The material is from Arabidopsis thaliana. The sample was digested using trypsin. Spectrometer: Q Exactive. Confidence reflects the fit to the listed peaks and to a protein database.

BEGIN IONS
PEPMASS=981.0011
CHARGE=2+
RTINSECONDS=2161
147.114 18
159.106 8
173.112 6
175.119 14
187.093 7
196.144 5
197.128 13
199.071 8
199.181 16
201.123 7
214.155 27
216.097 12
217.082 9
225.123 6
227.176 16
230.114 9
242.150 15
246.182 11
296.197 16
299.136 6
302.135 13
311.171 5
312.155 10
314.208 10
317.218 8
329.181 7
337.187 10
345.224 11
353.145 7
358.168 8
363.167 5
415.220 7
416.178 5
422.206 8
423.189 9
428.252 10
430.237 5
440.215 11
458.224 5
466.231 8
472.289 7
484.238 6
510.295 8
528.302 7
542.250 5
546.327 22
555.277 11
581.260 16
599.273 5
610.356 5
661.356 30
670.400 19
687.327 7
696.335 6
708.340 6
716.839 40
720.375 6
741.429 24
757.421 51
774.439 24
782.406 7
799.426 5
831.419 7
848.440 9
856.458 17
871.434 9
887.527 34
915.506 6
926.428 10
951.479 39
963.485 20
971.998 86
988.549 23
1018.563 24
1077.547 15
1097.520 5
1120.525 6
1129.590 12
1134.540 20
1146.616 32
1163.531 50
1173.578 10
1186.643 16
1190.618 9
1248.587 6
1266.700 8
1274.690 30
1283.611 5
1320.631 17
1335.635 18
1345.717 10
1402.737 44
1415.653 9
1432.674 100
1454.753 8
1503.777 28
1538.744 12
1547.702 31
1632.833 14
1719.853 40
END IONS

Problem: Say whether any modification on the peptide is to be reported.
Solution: No reportable modification.

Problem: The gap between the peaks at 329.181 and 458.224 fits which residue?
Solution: The residue matching the gap of 129.043 is glutamate (E), residue mass 129.043.

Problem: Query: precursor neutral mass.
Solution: The neutral mass is 1959.988 Da, from (m/z − 1.00728) × 2.

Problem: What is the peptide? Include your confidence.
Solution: {"QLSETGAQQMLLDTQAVK": 0.99}

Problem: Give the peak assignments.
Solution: 971.998 = precursor-H2O++, 757.421 = y7-NH3+, 1402.737 = y13+, 1719.853 = y16+, 887.527 = y8+, 1146.616 = y10+, 661.356 = y6+, 1274.690 = y11+, 1503.777 = y14+, 214.155 = a2+, 774.439 = y7+, 1018.563 = y9+, 546.327 = y5+, 147.114 = y1+, 227.176 = internal LL, 199.181 = internal LL-CO, 242.150 = b2+, 1632.833 = y15+, 1129.590 = y10-NH3+, 246.182 = y2+, 440.215 = b4-H2O+, 428.252 = y4-NH3+, 312.155 = b3-NH3+, 1345.717 = y12+, 926.428 = b9-NH3+, 217.082 = internal SE, 230.114 = internal TQ, 199.071 = internal SE-H2O, 317.218 = y3+, 329.181 = b3+, 687.327 = b7+, 201.123 = internal LS, 225.123 = b2-NH3+, 599.273 = b6-NH3+, 542.250 = b5-NH3+, 416.178 = internal DTQA, 458.224 = b4+, 1283.611 = b12-NH3+, 311.171 = b3-H2O+

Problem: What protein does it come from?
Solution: Vacuolar protein sorting-associated protein 53 A (VPS53, Q0WQF4), residues 644 to 661 (not unique: other genes encoding it, 3).